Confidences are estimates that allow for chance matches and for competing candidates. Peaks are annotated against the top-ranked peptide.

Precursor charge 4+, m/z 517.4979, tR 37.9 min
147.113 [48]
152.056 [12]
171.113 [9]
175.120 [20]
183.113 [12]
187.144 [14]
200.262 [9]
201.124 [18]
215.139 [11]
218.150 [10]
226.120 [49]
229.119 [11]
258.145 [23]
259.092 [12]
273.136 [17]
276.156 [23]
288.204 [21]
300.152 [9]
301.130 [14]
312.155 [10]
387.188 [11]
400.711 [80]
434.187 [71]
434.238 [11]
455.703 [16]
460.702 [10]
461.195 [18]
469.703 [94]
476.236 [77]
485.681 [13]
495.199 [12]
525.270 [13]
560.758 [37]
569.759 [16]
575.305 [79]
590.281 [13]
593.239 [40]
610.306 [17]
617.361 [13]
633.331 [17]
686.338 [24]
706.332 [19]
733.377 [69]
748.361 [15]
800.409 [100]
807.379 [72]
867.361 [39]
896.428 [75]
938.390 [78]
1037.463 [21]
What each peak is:
800.409 y7
469.703 b9 2+
400.711 y7 2+
575.305 y5
938.390 b9
476.236 y4
434.187 b8 2+
226.120 internal-PQ
147.113 y1
867.361 b8
560.758 b11-H2O 2+
686.338 y6-NH3
258.145 y2-H2O
276.156 y2
1037.463 b10
461.195 b9-NH3 2+
201.124 internal-VT
569.759 b11 2+
525.270 internal-PQVAE
259.092 internal-EE
183.113 internal-VT-H2O
387.188 y3-H2O
460.702 b9-H2O 2+
171.113 internal-AV
Top candidate: KGHEENGDAVTEPQVAEEK, almost certain, 99%
Modified residues: none
Molecular formula: C85H135N25O35
Calculated monoisotopic mass: 2065.9552 Da
Precursor mass error: +3.5 ppm
Source protein: ATP-binding cassette sub-family F member 2 (Abcf2, Q99LE6)
Location: 25-43
Species: Mus musculus
Residues whose order the peaks leave open: K1-D8, P13-Q14, A16-E17

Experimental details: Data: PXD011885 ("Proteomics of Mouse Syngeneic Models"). The sample material stems from Mus musculus. Sample conditions: strain: A20; tumor type: B cell lymphoma; extract: membrane-enriched fraction. Digestion: trypsin. Instrument: Q Exactive (fragmentation by HCD).